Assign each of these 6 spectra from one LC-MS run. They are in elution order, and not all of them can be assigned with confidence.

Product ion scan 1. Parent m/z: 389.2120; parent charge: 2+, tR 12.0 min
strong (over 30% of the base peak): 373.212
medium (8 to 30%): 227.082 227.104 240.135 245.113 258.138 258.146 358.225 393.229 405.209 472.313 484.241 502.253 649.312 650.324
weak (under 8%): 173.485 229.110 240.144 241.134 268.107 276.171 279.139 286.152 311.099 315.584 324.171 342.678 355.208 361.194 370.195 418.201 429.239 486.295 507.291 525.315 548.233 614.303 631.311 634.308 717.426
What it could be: no peptide assigned

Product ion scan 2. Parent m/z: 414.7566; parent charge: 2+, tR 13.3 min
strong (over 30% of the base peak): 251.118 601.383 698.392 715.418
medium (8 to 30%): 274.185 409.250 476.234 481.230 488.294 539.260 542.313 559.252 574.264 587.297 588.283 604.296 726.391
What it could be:
* LGGIANKR (70%)
Annotated peaks: 488.294 y4, 601.383 y5, 715.418 y7, 698.392 y7-NH3

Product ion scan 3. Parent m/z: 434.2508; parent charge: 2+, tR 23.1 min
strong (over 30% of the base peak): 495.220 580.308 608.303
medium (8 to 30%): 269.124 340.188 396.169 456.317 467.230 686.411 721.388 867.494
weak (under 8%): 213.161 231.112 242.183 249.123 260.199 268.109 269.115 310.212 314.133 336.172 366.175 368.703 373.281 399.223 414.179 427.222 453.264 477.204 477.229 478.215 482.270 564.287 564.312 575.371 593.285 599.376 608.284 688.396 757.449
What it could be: none found

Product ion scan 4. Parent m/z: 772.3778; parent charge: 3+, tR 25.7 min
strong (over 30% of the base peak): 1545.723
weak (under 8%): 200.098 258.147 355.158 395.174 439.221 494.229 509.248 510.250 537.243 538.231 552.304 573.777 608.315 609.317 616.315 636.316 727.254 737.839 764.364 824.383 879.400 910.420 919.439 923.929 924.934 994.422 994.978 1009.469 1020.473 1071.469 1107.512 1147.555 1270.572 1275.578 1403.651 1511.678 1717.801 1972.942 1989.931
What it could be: no peptide assigned

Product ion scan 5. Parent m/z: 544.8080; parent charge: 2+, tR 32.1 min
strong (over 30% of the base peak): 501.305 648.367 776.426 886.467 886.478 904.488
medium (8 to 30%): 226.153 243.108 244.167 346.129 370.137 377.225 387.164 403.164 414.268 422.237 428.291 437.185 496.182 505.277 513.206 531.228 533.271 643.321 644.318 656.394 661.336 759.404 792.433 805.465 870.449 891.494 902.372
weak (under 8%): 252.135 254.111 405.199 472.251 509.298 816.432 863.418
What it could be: none found

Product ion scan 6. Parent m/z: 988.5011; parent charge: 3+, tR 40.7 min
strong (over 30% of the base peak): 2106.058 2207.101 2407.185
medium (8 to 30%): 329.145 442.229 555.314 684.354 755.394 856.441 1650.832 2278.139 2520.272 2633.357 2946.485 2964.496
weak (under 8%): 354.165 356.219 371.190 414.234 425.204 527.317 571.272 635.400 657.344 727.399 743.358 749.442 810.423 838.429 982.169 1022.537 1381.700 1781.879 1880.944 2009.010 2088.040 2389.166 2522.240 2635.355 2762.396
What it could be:
* AQELIEASPGAVM(ox)PQQFENSANPLIHR (65%)
* AQELIEASP(ox)GAVMPQQFENSANPLIHR (25%)
The doubt is over which residue is modified.
Organism: Caulobacter vibrioides
Annotated peaks for the first candidate: 635.400 y5, 749.442 y6, 1650.832 y14, 2522.240 y23, 2635.355 y24, 329.145 b3, 442.229 b4, 555.314 b5, 684.354 b6, 755.394 b7, 425.204 b4-NH3, 414.234 a4, 527.317 a5, 727.399 a7, 356.219 internal ELI, 371.190 internal QEL

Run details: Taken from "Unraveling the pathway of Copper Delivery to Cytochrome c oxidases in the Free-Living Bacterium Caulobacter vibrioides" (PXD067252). The analysed material came from Caulobacter vibrioides NA1000. Washed cell pellets lysed by pressure disruption with 0.01% SDS; FASP with DTT/iodoacetamide and overnight trypsin digestion; nanoElute C18 25 cm nano-LC coupled to timsTOF Pro, DDA-PASEF, Mascot search. Experimental condition: strain: NA1000; material: whole cells. Digestion: trypsin. The data come from timsTOF Pro.